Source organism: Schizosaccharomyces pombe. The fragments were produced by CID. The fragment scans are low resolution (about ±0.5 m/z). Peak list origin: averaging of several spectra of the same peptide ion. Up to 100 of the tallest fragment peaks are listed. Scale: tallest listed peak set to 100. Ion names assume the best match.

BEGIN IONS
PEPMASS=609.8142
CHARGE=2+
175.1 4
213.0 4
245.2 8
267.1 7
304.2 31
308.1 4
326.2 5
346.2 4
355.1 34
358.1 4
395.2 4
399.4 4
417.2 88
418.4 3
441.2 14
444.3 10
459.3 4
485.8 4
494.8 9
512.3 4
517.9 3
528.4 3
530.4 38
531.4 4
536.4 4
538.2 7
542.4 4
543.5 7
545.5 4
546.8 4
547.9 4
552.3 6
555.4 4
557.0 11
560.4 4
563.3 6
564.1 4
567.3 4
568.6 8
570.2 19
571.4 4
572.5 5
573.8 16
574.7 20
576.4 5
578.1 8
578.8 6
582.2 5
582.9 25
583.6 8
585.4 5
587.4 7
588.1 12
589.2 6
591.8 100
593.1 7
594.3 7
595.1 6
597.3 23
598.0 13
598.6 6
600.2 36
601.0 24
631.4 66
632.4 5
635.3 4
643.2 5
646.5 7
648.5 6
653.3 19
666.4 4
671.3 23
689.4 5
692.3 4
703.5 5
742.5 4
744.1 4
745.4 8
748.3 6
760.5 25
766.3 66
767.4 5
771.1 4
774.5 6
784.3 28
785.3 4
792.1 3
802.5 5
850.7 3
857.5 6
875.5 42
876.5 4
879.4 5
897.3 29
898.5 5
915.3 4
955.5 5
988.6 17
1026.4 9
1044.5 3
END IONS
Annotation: 175.1 = y1, 304.2 = y2, 326.2 = b3-18, 417.2 = y3, 418.4 = y3 13C, 441.2 = b4-18, 459.3 = b4, 494.8 = y8^2, 530.4 = y4, 531.4 = y4 13C, 570.2 = b5-18, 631.4 = y5, 632.4 = y5 13C, 671.3 = b6-18, 689.4 = b6, 742.5 = y6-18, 760.5 = y6, 802.5 = b7, 857.5 = y7-18, 875.5 = y7, 876.5 = y7 13C, 988.6 = y8, 1044.5 = b9
First choice: ETIDETIIER 0.99
PTMs: none
Theoretical neutral mass: 1217.6139 Da
Intensity explained: 35%
Bonds covered: 8 of 9
From protein: Stress response protein ish1 (ish1, Q9Y7X6)
Residues: 451-460
Taxon: Schizosaccharomyces pombe